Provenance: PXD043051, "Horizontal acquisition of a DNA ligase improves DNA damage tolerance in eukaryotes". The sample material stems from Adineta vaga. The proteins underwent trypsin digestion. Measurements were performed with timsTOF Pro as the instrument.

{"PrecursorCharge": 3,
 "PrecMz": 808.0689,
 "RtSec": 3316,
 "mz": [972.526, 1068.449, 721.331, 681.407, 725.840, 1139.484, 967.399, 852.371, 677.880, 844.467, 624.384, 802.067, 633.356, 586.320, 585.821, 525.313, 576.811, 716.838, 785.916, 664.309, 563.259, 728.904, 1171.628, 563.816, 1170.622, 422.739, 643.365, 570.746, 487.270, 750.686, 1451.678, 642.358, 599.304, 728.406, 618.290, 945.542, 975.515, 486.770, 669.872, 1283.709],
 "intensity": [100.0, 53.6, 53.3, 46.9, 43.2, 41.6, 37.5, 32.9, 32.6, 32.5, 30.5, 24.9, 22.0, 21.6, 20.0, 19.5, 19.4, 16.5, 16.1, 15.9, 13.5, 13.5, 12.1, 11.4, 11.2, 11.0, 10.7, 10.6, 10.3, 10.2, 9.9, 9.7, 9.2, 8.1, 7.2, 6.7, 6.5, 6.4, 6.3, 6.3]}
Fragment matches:
* 563.259 = y4
* 664.309 = y5
* 721.331 = y6
* 852.371 = y7
* 967.399 = y8
* 1068.449 = y9
* 1139.484 = y10
* 725.840 = y13^2
* 525.313 = b5
* 624.384 = b6
* 681.407 = b7
* 844.467 = b8
* 422.739 = b8^2
* 972.526 = b9
* 486.770 = b9^2
* 1170.622 = b11
* 585.821 = b11^2
* 1283.709 = b12
* 642.358 = b12^2
* 677.880 = b13^2
* 728.406 = b14^2
* 785.916 = b15^2
* 716.838 = y13-18^2
* 576.811 = b11-18^2
* 633.356 = b12-18^2
* 802.067 = p-18^3
* 599.304 = int(PTLATD)
* 586.320 = b11^2+i
* 728.904 = b14^2+i
* 1171.628 = b11+i
First choice: RIPSAVGYQPTLATDMGTMQER - 99%
Formula: C102H168N30O34S2; Monoisotopic mass: 2421.1781 Da; Precursor mass error: +2.8 ppm; Intensity explained: 90%; Bonds covered: 13 of 21; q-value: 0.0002; Cleavage: one end was not made by the enzyme